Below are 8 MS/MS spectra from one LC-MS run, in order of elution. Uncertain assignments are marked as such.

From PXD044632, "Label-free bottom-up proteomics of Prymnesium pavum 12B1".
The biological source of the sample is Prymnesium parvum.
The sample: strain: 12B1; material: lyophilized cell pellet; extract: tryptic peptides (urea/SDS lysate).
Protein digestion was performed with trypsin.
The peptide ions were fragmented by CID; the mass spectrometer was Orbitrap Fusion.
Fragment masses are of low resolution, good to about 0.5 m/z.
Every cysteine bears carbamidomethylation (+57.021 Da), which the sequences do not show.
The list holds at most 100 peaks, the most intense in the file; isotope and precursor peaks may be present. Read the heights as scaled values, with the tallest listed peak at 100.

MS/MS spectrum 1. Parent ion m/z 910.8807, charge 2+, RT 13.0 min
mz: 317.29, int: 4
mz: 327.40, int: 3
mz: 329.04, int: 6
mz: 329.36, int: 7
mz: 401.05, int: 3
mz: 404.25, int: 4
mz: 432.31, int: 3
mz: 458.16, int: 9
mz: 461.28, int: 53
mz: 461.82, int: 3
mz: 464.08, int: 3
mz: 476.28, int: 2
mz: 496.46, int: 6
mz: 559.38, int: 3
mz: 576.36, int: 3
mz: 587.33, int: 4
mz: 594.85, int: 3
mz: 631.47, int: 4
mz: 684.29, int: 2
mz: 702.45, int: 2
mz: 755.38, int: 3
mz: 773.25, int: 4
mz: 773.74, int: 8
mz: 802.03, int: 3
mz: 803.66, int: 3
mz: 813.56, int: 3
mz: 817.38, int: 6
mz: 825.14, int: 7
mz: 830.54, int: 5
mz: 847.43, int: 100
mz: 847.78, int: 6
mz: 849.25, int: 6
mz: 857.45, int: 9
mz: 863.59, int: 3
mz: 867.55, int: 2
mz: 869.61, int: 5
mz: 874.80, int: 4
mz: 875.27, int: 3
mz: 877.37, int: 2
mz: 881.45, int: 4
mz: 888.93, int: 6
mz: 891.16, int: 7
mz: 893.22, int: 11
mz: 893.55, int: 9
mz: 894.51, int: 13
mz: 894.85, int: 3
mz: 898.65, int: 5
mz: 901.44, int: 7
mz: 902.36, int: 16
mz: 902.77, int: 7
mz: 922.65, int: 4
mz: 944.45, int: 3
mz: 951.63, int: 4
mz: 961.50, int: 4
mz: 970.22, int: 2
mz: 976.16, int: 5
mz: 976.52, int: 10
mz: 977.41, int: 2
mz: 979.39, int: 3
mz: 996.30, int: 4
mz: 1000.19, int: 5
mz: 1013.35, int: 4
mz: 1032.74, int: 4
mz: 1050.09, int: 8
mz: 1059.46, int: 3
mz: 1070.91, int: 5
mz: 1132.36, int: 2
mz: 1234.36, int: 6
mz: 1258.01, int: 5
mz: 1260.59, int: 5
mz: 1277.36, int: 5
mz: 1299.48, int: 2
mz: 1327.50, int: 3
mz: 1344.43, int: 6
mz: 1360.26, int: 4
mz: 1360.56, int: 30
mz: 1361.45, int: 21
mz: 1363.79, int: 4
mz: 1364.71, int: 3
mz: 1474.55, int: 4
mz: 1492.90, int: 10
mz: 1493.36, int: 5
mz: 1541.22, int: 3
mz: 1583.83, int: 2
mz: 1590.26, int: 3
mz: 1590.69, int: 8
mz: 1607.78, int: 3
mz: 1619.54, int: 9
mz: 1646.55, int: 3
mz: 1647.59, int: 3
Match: RGDEEEEGANGTDGSAAR (prob. 0.99)
Mods: none
Theoretical neutral mass: 1819.7569 Da
Mass error: -5.5 ppm
Share of listed intensity explained: 31%
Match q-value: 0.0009
Assigned peaks: y3 317.29 | y4 404.25 | y5 461.28 | y6 576.36 | y11 976.52 | y15 1492.90 | y16 1607.78 | b3 329.36 | b4 458.16 | b5 587.33 | b13 1360.56 | y9-H2O 830.54 | y10-H2O 901.44 | y15-H2O 1474.55 | y16-NH3 1590.69 | a7 817.38 | y11 iso1 977.41 | b13 iso1 1361.45

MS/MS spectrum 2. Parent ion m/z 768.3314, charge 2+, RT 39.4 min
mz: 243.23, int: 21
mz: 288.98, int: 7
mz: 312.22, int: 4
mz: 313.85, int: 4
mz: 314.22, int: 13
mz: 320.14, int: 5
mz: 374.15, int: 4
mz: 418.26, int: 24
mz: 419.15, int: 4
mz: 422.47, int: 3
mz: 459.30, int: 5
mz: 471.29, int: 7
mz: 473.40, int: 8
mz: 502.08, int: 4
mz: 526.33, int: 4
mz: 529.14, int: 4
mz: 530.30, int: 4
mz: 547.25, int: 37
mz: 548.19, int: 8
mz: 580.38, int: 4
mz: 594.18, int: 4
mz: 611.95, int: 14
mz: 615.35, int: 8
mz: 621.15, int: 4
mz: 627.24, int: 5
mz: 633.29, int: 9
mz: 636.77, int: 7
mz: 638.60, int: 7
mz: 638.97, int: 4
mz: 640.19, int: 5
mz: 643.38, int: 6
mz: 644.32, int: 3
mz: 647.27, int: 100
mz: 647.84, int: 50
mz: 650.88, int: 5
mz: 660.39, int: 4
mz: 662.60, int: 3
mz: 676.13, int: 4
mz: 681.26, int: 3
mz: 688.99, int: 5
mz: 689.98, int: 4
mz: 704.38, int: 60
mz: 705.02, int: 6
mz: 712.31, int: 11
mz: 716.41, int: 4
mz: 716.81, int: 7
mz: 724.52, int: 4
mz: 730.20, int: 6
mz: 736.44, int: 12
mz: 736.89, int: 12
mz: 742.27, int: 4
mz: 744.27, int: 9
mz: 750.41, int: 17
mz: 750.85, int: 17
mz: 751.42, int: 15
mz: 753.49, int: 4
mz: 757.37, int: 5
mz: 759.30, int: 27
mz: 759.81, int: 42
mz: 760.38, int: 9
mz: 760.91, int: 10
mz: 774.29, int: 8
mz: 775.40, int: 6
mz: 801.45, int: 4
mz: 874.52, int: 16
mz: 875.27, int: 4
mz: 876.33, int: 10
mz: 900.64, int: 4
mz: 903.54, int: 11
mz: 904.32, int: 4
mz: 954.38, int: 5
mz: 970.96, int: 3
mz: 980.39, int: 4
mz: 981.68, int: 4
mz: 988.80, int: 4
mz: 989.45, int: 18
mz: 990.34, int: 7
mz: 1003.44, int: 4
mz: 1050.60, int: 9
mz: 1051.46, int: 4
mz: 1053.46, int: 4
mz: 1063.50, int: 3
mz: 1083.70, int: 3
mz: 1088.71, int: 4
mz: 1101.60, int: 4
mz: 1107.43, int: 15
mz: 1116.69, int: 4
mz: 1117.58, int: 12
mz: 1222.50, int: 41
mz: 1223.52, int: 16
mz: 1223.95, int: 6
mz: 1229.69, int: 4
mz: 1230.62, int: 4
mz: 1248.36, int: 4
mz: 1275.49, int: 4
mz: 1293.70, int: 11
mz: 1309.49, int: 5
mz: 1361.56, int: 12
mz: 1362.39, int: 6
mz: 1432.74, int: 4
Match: LEAN(deam)GM(ox)ENIEENR (prob. 0.99)
Mods: deamidation on N4 and oxidation on M6
Theoretical neutral mass: 1534.6570 Da
Mass error: -5.7 ppm
Share of listed intensity explained: 46%
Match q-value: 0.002
Assigned peaks: y3 418.26 | y4 547.25 | y5 660.39 | y6 774.29 | y7 903.54 | y8 1050.60 | y9 1107.43 | y10 1222.50 | y10(2+) 611.95 | y11 1293.70 | y11(2+) 647.27 | b2 243.23 | b3 314.22 | b6 633.29 | b8 876.33 | b9 989.45 | b12 1361.56 | y5-NH3 643.38 | y6-NH3 757.37 | y11-H2O 1275.49 | b6-H2O 615.35 | b7-H2O 744.27 | prec-H2O(2+) 759.30 | y3 iso1 419.15 | y4 iso1 548.19 | b9 iso1 990.34 | y8 iso1 1051.46 | y10 iso1 1223.52 | b12 iso1 1362.39

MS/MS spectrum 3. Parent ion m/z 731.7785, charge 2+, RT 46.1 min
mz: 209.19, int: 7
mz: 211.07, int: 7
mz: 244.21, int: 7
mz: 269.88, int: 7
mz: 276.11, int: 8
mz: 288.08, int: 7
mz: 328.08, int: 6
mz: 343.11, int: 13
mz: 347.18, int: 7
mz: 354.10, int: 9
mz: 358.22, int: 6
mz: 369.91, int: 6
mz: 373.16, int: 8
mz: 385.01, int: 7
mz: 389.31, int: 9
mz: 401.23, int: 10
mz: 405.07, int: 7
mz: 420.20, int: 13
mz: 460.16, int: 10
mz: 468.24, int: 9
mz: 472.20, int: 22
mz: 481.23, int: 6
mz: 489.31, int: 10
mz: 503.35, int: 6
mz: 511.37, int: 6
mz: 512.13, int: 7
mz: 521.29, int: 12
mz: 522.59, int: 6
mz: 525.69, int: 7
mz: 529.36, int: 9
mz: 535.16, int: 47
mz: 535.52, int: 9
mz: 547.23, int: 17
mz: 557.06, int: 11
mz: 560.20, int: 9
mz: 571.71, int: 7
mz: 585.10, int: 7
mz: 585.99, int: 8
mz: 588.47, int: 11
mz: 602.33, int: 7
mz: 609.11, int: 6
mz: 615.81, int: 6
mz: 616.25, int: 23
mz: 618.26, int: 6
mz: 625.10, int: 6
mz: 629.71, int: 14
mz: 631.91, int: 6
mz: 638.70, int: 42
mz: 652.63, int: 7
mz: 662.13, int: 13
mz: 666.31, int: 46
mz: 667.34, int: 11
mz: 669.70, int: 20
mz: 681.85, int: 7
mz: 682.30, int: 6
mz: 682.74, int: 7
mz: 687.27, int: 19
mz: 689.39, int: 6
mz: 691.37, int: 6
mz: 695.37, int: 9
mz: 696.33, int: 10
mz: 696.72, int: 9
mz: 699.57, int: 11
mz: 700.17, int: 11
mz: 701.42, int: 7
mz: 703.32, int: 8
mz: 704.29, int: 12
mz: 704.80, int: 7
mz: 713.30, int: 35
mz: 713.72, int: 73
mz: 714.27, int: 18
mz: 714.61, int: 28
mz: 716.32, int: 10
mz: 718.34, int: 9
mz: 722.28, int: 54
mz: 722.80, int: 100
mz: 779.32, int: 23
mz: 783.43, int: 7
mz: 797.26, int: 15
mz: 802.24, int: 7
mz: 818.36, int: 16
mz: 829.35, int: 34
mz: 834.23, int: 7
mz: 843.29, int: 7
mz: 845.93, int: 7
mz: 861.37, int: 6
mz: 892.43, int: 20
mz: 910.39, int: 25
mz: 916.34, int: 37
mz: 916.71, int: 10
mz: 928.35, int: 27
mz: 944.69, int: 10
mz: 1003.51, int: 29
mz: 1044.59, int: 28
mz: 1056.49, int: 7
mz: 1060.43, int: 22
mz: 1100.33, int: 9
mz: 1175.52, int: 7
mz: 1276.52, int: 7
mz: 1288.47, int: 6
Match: GETDGSSYMN(deam)GGMR (prob. 0.98)
Mods: deamidation on N10
Theoretical neutral mass: 1461.5500 Da
Mass error: -5.2 ppm
Share of listed intensity explained: 40%
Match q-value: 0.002
Assigned peaks: y4 420.20 | y5 535.16 | y6 666.31 | y7 829.35 | y8 916.34 | y9 1003.51 | y10 1060.43 | y11 1175.52 | y11(2+) 588.47 | y12 1276.52 | y12(2+) 638.70 | y13(2+) 703.32 | b5 460.16 | b6 547.23 | b8 797.26 | b9 928.35 | b11 1100.33 | b13 1288.47 | b7-H2O 616.25 | b8-H2O 779.32 | b9-H2O 910.39 | prec-H2O(2+) 722.80 | y6 iso1 667.34

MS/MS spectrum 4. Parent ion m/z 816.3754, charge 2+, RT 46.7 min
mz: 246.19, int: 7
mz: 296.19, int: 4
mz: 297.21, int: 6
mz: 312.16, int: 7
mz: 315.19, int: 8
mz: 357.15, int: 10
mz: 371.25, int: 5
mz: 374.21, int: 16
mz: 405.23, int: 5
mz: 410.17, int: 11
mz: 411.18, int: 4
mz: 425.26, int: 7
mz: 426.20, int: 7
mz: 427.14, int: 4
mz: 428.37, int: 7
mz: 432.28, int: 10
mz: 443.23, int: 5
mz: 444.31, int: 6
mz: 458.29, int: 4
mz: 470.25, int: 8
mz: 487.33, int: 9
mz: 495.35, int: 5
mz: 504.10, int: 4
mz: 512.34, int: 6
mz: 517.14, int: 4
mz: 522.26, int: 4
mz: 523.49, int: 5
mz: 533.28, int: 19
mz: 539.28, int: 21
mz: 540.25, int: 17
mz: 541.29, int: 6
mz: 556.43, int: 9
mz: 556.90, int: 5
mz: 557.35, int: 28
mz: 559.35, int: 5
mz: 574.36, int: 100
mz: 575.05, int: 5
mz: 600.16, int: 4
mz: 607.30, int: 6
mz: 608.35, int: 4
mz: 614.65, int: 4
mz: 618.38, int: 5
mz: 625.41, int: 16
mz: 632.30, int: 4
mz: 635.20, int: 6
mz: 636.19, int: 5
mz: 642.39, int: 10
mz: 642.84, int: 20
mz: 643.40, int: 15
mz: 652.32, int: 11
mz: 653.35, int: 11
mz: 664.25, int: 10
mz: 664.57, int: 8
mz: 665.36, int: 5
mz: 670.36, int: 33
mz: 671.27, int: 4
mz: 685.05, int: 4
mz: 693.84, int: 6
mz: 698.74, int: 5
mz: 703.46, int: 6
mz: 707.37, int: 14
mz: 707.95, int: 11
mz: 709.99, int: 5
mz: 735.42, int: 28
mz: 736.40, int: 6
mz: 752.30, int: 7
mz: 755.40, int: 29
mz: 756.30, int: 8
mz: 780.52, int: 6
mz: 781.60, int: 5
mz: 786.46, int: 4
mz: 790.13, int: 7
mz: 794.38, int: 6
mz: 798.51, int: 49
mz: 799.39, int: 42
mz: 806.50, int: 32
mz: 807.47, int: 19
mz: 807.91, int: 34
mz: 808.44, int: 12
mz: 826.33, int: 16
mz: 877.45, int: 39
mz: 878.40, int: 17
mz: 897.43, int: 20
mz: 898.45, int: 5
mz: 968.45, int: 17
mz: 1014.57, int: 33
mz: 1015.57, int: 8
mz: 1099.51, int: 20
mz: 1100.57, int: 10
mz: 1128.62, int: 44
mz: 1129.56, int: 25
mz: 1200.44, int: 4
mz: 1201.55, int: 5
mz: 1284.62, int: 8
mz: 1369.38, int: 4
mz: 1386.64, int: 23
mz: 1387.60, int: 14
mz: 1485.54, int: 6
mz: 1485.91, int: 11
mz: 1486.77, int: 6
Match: SMEGVNHAAAMTGEVK (prob. 0.99)
Mods: none
Theoretical neutral mass: 1630.7443 Da
Mass error: -4.9 ppm
Share of listed intensity explained: 40%
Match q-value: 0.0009
Assigned peaks: y2 246.19 | y4 432.28 | y5 533.28 | y6 664.25 | y7 735.42 | y8 806.50 | y9 877.45 | y10 1014.57 | y11 1128.62 | y13 1284.62 | y13(2+) 642.84 | y14(2+) 707.37 | b4 405.23 | b6 618.38 | b7 755.40 | b8 826.33 | b9 897.43 | b10 968.45 | b11 1099.51 | b12 1200.44 | b14 1386.64 | b15 1485.54 | y7 iso1 736.40 | b7 iso1 756.30 | y9 iso1 878.40 | b9 iso1 898.45 | y10 iso1 1015.57 | b11 iso1 1100.57 | y11 iso1 1129.56 | b14 iso1 1387.60

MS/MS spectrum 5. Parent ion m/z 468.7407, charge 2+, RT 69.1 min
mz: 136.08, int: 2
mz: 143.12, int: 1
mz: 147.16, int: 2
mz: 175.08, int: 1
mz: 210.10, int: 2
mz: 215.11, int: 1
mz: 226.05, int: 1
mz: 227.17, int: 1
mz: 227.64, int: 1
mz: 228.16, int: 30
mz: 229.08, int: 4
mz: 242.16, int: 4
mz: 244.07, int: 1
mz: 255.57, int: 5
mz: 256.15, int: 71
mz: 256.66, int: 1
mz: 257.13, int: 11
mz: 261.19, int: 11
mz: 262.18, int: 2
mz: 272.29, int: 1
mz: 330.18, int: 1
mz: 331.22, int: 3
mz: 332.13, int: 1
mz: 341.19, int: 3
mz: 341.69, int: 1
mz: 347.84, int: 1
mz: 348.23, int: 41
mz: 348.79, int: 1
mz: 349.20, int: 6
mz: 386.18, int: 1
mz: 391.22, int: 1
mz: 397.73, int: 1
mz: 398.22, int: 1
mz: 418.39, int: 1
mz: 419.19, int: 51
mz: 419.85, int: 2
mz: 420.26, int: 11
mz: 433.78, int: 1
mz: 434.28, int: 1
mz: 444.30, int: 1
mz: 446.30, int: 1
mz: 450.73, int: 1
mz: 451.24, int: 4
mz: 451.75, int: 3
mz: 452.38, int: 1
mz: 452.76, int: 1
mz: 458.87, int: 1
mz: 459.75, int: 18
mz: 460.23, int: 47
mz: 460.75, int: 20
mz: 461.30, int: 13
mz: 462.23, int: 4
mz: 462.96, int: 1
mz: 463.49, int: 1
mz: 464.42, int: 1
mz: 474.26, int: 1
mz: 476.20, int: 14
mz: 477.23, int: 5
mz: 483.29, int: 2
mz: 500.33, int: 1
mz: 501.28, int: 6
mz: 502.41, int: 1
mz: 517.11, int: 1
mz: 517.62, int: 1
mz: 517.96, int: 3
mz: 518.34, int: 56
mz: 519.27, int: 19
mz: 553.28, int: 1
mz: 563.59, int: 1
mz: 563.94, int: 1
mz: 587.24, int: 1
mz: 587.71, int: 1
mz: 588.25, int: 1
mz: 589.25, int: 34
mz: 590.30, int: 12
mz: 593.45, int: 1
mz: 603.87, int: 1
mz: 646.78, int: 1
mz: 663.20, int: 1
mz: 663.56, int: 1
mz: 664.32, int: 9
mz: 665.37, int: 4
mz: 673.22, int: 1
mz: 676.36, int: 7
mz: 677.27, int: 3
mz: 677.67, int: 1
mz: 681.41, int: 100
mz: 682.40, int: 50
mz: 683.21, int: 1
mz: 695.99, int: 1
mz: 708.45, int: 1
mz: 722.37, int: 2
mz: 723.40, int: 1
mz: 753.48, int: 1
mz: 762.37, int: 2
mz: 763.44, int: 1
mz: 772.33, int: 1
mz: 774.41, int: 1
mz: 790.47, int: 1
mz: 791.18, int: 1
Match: (fo)-GGIYGLSNK (prob. 0.90)
Mods: formylation on the N-terminus
Theoretical neutral mass: 935.4712 Da
Mass error: -4.7 ppm
Share of listed intensity explained: 79%
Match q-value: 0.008
Assigned peaks: y2 261.19 | y3 348.23 | y4 461.30 | y5 518.34 | y6 681.41 | y6(2+) 341.19 | b3 256.15 | b4 419.19 | b5 476.20 | b6 589.25 | b7 676.36 | y3-NH3 331.22 | y5-NH3 501.28 | y6-NH3 664.32 | a3 228.16 | prec-H2O(2+) 460.23 | y4 iso1 462.23 | b5 iso1 477.23 | y5-NH3 iso1 502.41 | y5 iso1 519.27 | b6 iso1 590.30 | y6-NH3 iso1 665.37 | b7 iso1 677.27 | y6 iso1 682.40

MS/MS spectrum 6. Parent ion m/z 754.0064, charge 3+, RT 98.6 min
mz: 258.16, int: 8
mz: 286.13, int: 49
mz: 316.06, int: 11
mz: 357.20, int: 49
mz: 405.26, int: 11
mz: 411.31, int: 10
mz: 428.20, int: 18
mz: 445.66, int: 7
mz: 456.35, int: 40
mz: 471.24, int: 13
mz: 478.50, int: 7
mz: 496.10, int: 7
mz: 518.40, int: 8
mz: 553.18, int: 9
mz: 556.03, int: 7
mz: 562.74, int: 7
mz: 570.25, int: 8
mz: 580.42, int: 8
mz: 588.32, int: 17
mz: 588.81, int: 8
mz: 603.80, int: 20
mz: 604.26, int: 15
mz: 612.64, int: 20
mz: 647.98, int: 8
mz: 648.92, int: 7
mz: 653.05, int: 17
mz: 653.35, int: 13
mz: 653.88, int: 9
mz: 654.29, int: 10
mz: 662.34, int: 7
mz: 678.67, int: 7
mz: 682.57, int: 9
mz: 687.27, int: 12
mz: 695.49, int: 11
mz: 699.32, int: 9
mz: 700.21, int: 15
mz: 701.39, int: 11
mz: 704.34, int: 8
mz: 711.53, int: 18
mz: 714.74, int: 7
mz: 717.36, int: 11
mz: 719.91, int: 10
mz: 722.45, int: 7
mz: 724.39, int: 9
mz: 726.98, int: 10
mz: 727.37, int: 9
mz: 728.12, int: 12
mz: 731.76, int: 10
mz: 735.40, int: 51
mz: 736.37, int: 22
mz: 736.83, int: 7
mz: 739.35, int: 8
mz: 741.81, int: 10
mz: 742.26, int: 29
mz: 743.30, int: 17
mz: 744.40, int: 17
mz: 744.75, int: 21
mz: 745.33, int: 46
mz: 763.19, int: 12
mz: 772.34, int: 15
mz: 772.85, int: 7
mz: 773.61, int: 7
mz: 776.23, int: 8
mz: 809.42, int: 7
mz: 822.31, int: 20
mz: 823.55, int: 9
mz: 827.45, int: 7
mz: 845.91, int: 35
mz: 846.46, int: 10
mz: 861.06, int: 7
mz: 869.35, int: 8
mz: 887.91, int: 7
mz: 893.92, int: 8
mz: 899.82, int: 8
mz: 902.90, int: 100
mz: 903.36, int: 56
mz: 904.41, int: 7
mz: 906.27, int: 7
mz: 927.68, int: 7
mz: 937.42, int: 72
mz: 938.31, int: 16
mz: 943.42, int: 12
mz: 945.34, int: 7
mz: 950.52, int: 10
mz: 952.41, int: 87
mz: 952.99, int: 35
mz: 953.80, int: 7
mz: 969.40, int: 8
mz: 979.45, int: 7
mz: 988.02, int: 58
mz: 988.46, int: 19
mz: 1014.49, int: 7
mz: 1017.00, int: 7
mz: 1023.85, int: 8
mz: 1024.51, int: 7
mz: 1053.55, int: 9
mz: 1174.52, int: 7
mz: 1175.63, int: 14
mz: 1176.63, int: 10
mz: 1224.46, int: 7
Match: unassigned

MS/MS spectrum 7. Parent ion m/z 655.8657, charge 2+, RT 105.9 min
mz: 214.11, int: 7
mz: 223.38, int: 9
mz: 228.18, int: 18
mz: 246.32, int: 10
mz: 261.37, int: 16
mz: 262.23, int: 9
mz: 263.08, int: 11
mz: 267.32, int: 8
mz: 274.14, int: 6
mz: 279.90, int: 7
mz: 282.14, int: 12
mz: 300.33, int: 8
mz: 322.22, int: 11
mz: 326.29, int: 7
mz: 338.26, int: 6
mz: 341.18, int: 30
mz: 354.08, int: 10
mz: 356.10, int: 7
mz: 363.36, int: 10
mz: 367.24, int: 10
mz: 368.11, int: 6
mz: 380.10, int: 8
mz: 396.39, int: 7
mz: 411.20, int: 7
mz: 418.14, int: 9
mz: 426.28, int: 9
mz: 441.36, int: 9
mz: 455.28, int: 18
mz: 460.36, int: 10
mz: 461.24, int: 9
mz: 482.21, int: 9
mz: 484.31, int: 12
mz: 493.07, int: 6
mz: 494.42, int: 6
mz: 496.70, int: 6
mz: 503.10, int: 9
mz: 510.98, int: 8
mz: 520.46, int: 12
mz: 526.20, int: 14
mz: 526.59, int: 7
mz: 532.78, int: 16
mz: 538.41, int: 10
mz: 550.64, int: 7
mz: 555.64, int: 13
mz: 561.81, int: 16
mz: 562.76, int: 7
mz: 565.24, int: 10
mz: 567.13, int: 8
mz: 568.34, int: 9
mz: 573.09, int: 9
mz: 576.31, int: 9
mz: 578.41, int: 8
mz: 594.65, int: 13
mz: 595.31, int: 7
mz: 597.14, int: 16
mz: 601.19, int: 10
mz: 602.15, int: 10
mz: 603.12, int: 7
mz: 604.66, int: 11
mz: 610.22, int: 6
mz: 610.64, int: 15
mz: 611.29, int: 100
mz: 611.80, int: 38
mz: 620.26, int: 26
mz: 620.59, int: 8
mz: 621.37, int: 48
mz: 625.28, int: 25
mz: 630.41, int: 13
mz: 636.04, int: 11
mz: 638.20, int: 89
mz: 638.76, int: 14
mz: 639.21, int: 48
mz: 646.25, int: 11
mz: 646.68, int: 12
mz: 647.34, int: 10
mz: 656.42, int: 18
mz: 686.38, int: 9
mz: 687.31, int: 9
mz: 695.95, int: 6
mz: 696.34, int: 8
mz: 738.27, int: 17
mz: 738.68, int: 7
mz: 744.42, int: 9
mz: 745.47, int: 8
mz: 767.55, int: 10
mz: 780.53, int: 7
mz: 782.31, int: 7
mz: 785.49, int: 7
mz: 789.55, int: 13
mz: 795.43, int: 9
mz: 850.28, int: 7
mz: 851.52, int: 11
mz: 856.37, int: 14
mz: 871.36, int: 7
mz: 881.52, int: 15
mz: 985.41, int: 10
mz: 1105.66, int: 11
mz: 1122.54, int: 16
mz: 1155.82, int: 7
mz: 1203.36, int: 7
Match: (fo)-GAALNAVLIAEAVA (prob. 0.90)
Mods: formylation on the N-terminus
Theoretical neutral mass: 1309.7242 Da
Mass error: -5.6 ppm
Share of listed intensity explained: 16%
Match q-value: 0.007
Assigned peaks: y5 460.36 | y6 573.09 | y7 686.38 | y8 785.49 | y9 856.37 | b3 228.18 | b4 341.18 | b5 455.28 | b6 526.20 | b7 625.28 | b8 738.27 | b9 851.52 | b12 1122.54 | prec-H2O(2+) 646.68

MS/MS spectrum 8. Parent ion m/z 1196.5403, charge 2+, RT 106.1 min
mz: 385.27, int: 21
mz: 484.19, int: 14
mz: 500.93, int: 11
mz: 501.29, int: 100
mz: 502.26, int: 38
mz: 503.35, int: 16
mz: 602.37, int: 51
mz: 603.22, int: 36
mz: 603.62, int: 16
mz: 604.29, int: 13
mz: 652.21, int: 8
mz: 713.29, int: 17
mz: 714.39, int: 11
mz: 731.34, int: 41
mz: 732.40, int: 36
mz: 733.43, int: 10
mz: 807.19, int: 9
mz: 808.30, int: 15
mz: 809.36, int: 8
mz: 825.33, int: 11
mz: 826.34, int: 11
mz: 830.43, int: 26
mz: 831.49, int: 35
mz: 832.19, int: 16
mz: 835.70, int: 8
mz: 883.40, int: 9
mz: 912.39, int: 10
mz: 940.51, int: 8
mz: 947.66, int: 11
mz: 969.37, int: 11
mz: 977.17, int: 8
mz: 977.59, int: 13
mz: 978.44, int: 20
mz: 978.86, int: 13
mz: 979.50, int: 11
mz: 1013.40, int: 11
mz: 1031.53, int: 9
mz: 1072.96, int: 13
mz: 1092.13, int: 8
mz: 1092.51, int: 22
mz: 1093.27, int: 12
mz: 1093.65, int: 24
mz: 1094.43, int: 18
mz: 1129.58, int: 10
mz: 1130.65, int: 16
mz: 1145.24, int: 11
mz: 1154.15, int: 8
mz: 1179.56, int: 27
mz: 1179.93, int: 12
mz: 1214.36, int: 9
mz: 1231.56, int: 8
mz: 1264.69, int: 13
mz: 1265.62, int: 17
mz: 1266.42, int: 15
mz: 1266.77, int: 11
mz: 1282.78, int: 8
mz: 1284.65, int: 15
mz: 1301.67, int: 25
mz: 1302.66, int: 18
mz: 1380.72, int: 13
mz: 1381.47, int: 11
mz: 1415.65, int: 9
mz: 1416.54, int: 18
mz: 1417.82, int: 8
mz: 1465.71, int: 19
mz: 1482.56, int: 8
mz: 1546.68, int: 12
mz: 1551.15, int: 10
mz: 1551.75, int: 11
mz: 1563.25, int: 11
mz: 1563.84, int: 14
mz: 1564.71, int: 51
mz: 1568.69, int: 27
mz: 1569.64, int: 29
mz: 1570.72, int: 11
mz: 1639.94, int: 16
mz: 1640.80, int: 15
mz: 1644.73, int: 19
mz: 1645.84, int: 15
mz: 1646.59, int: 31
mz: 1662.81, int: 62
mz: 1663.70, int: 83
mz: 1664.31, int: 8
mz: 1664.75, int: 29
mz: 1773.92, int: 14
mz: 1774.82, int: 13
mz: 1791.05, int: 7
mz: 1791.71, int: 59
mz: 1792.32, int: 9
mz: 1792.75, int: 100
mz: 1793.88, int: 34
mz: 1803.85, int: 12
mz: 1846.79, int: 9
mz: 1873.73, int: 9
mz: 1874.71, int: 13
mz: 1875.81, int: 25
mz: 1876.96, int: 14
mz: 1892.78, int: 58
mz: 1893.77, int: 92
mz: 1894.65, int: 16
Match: DITFNYASTDTADFVQ(deam)TPTANV (prob. 0.45); DITFN(deam)YASTDTADFVQTPTANV (prob. 0.10)
The doubt is over which residue is modified.
Assigned peaks, assuming the first: y5 501.29 | y6 602.37 | y7 731.34 | y8 830.43 | y9 977.59 | y10 1092.51 | y12 1264.69 | b7 825.33 | b8 912.39 | b9 1013.40 | b13 1415.65 | b7-NH3 808.30 | b15-NH3 1644.73 | b17-H2O 1873.73 | b17-NH3 1874.71 | y5 iso1 502.26 | b7-NH3 iso1 809.36 | b15-NH3 iso1 1645.84